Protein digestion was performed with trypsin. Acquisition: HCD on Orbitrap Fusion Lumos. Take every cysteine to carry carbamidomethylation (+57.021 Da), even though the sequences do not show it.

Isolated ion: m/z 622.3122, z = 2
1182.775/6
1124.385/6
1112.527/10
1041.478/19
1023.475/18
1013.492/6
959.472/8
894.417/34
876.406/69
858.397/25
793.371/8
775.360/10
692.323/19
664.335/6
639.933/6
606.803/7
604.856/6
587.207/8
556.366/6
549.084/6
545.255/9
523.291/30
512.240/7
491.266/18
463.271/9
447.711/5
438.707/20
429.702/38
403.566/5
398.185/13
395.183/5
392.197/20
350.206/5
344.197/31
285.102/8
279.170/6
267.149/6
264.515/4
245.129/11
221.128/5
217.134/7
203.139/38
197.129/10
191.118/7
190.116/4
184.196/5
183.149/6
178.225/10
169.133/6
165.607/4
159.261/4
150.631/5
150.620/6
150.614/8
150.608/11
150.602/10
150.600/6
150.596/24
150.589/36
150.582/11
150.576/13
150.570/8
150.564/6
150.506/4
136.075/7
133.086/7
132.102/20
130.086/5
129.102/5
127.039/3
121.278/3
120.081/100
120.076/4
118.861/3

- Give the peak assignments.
  120.081	imm F
132.102	y1
203.139	y2
285.102	b2
350.206	y3
398.185	b3
438.707	b7-H2O^2+
447.711	b7^2+
512.240	b8-H2O^2+
545.255	b4
692.323	b5
775.360	b6-H2O
793.371	b6
876.406	b7-H2O
894.417	b7
1013.492	a8
1023.475	b8-H2O
1041.478	b8
1112.527	b9

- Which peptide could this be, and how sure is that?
  1) M[Oxidation]HIFFTTFAL 99%

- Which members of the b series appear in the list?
  b2, b3, b4, b5, b6, b7, b8 and b9.

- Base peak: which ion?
  The signal at m/z 120.081 corresponds to imm F, namely the immonium ion of phenylalanine.

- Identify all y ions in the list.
  y1, y2 and y3.

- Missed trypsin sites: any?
  No site was missed.